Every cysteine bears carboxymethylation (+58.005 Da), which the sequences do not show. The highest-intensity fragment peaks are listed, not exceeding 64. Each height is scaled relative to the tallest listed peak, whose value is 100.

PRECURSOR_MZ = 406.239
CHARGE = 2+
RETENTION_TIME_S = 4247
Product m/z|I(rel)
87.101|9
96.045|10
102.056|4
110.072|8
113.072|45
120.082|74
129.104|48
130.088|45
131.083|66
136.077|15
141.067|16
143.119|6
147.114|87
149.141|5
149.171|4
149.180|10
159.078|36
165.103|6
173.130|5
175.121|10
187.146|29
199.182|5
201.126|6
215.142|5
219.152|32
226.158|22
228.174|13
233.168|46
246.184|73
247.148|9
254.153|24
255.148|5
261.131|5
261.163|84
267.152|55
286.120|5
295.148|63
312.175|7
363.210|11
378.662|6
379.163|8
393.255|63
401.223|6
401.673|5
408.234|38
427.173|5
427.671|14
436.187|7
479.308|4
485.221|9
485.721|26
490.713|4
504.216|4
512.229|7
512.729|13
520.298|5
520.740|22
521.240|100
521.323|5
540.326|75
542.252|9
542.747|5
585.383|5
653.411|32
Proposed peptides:
* GTLFFVK (prob. 98%)
PTMs: none
Chemical formula: C41H62N8O9
Theoretical neutral mass: 810.4640 Da
Matched intensity: 69%
Bonds covered: 5 of 6
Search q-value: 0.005
Order taken from the database: G1-T2
Explained peaks: 147.114 (y1), 261.163 (int LF), 540.326 (y4), 120.082 (imm(F)), 246.184 (y2), 131.083 (a2), 295.148 (int FF), 393.255 (y3), 267.152 (int FF-28), 129.104 (y1-18), 233.168 (int LF-28), 130.088 (y1-17), 408.234 (int LFF), 159.078 (b2), 219.152 (int FV-28), 653.411 (y5), 187.146 (int TL-28), 254.153 (b3-18), 141.067 (b2-18), 228.174 (y2-18), 247.148 (int FV), 401.223 (b4-18), 215.142 (int TL)

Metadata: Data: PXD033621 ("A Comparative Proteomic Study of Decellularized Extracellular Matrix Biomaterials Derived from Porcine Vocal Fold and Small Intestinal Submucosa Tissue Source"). The sample was sourced from Sus scrofa. Sample conditions: material: small intestinal submucosa; treatment: decellularized (commercial). Enzyme used for proteolysis: trypsin. The instrument in this experiment was Orbitrap Fusion.